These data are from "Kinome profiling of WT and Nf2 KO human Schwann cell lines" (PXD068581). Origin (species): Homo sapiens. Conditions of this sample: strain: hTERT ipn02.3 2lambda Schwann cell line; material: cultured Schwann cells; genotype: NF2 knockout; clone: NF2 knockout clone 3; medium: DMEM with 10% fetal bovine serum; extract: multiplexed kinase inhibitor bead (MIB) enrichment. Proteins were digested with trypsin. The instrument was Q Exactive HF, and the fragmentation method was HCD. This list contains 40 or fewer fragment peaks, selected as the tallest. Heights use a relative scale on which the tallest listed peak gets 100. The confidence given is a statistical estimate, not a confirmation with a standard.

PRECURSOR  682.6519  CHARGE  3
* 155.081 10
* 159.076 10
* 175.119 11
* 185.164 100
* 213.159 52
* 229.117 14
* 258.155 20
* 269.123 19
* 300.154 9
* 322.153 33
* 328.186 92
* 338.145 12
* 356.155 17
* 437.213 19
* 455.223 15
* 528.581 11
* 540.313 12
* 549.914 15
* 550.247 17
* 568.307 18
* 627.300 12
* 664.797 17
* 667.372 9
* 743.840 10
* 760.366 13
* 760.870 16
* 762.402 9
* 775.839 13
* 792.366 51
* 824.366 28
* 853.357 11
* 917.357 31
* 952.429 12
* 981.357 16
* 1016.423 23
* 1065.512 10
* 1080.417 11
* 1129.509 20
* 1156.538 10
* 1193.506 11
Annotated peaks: 185.16 is a2+, 328.19 is b3+, 213.16 is b2+, 792.37 is y15-CH4SO++, 322.15 is y2+, 917.36 is y7-CH4SO+, 824.37 is y15++, 1016.42 is y8-CH4SO+, 1129.51 is y9-CH4SO+, 258.16 is y2-CH4SO+, 269.12 is int PGGG, 356.16 is int PGGGS, 981.36 is y7+, 455.22 is int PGGGSV, 229.12 is int LD, 775.84 is y14++, 1080.42 is y8+, 175.12 is y1+, 1193.51 is y9+, 743.84 is y14-CH4SO++, 155.08 is int PG, 300.15 is int LDA
Sequence: VLDAPGGGSVLVM[+15.9949]EHMDM[+15.9949]R 55%; alternatively VLDAPGGGSVLVMEHM[+15.9949]DM[+15.9949]R 40%
The doubt is over which residue is modified.
Measured neutral mass: 2044.934 Da